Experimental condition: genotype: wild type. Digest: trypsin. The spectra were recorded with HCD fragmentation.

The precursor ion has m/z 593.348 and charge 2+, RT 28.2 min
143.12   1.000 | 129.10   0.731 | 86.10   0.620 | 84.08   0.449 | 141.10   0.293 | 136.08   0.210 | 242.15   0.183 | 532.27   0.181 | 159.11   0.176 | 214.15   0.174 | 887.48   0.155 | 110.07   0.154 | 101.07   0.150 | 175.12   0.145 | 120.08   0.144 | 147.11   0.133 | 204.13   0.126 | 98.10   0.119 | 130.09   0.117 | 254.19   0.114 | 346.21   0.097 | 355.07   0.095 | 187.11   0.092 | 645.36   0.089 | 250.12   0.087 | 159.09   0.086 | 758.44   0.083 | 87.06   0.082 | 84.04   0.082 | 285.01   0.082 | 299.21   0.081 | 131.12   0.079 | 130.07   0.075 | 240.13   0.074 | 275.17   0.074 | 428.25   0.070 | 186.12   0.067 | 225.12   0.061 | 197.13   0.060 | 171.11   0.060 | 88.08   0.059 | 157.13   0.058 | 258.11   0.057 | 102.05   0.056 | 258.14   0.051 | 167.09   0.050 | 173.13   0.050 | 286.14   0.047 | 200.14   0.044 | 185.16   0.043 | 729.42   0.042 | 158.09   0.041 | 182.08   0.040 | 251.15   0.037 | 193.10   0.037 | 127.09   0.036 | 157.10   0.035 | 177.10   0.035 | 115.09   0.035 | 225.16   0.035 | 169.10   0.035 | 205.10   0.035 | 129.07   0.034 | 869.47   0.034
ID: (+57.02)-LKELIGEAAGK
Posterior probability: 90%
Modified residues: carbamidomethylation on the N-terminus
Elemental formula: C52H92N14O17
Intensity explained: 56%
Bond coverage: 9 of 10
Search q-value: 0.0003
Neutral mass: 1184.681 Da
Stretches of unproven order: G6-E7
Interpreted peaks:
143.12   1.000 "a1+" | 129.10   0.731 "y1-H2O+" | 86.10   0.620 "Imm-L/I" | 84.08   0.449 "Imm-K-NH3" | 141.10   0.293 "n/a" | 136.08   0.210 "n/a" | 242.15   0.183 "n/a" | 532.27   0.181 "y6+" | 159.11   0.176 "n/a" | 214.15   0.174 "n/a" | 887.48   0.155 "y9+" | 110.07   0.154 "n/a" | 101.07   0.150 "n/a" | 175.12   0.145 "n/a" | 120.08   0.144 "n/a" | 147.11   0.133 "y1+" | 204.13   0.126 "y2+" | 98.10   0.119 "n/a" | 130.09   0.117 "y1-NH3+" | 254.19   0.114 "n/a" | 346.21   0.097 "y4+" | 355.07   0.095 "n/a" | 187.11   0.092 "y2-NH3+" | 645.36   0.089 "y7+" | 250.12   0.087 "n/a" | 159.09   0.086 "n/a" | 758.44   0.083 "y8+" | 87.06   0.082 "n/a" | 84.04   0.082 "Imm-E-H2O" | 285.01   0.082 "n/a" | 299.21   0.081 "b2+" | 131.12   0.079 "n/a" | 130.07   0.075 "n/a" | 240.13   0.074 "n/a" | 275.17   0.074 "y3+" | 428.25   0.070 "b3+" | 186.12   0.067 "y2-H2O+" | 225.12   0.061 "n/a" | 197.13   0.060 "n/a" | 171.11   0.060 "b1+" | 88.08   0.059 "n/a" | 157.13   0.058 "n/a" | 258.11   0.057 "int(GEA)" | 102.05   0.056 "Imm-E" | 258.14   0.051 "y3-NH3+" | 167.09   0.050 "n/a" | 173.13   0.050 "n/a" | 286.14   0.047 "n/a" | 200.14   0.044 "n/a" | 185.16   0.043 "n/a" | 729.42   0.042 "n/a" | 158.09   0.041 "n/a" | 182.08   0.040 "n/a" | 251.15   0.037 "n/a" | 193.10   0.037 "n/a" | 127.09   0.036 "n/a" | 157.10   0.035 "n/a" | 177.10   0.035 "n/a" | 115.09   0.035 "n/a" | 225.16   0.035 "n/a" | 169.10   0.035 "n/a" | 205.10   0.035 "n/a" | 129.07   0.034 "n/a" | 869.47   0.034 "y9-H2O+"